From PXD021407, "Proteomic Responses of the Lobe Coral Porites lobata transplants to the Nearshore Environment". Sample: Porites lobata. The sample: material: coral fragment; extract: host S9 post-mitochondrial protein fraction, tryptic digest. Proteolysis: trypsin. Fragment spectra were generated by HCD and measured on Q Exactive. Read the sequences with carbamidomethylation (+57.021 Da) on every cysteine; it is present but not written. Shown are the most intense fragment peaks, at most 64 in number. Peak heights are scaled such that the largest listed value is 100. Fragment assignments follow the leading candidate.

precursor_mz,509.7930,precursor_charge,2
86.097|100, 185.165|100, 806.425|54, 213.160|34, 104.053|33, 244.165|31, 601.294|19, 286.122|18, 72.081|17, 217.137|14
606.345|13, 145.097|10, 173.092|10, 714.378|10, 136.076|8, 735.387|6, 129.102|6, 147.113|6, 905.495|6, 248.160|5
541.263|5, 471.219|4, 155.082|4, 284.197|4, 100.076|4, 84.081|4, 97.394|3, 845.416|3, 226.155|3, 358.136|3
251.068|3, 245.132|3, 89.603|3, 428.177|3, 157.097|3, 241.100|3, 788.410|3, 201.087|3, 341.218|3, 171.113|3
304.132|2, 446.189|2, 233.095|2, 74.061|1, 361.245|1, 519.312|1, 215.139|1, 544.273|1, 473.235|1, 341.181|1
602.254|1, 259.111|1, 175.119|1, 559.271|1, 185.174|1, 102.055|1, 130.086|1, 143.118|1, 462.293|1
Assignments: {"147.113": "y1", "248.160": "y2", "361.245": "y3", "462.293": "y4", "519.312": "y5", "606.345": "y6", "735.387": "y7", "806.425": "y8", "905.495": "y9", "213.160": "b2", "284.197": "b3", "129.102": "y1-H2O", "130.086": "y1-NH3", "788.410": "y8-H2O", "185.165": "a2", "143.118": "int(VA-CO)", "171.113": "int(VA)", "173.092": "int(AQ(+0.98)-CO)", "201.087": "int(AQ(+0.98))", "215.139": "int(TI)", "72.081": "immonium V", "74.061": "immonium T", "84.081": "immonium K-NH3", "86.097": "immonium L/I"}
Candidates:
1. IVAQ(+0.98)SGTITK (prob. 99%)
Monoisotopic mass: 1017.5706 Da
Mass error: +0.8 ppm
Matched intensity: 64%
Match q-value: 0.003
Protein: Glutathione S-transferase (PLOB_00001237, A0ABN8Q1B9)
Location: 63-72
Observed mass: 1017.571 Da